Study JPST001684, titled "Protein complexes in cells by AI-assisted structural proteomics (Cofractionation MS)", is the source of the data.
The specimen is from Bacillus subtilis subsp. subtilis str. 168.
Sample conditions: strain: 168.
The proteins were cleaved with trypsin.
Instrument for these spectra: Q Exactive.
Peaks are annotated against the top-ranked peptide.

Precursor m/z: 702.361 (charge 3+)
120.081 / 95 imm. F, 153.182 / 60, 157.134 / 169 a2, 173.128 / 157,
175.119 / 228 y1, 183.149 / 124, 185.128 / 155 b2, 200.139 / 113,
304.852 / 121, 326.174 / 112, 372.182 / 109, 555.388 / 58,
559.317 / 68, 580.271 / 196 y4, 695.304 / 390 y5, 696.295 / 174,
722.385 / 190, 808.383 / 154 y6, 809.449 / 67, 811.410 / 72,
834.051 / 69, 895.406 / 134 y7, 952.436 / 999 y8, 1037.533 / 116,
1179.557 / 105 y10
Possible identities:
- LAIEELGTVNLGSIDEFER (0.90)
Modifications: none; Share of listed intensity explained: 62%; Source protein: Chromosome partition protein Smc (smc, P51834); Taxon: Bacillus subtilis; Order not fixed by the main ion series: L1-A2, I3-V9, N10-L11, E16-E18